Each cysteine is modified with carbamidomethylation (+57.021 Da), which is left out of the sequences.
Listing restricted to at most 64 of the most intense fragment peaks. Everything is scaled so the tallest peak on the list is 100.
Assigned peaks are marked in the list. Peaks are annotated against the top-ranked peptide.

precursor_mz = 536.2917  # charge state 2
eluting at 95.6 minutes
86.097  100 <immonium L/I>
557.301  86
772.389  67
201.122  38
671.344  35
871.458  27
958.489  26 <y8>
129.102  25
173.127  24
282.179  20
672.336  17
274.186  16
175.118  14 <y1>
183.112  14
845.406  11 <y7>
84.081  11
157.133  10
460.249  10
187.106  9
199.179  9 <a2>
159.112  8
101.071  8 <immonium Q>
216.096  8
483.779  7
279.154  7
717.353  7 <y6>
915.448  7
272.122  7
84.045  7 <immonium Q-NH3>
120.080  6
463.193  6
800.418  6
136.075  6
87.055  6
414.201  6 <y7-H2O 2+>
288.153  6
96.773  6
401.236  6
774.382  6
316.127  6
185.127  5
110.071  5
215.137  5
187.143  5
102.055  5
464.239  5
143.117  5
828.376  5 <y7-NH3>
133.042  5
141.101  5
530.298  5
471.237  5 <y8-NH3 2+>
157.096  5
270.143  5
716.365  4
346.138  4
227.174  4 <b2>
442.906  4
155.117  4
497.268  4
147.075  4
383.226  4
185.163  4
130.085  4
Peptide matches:
- ILQADDQLR | 0.55
Observed mass: 1070.569 Da

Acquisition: The peptides result from digestion with trypsin. MS instrument: Q Exactive | fragmentation: HCD.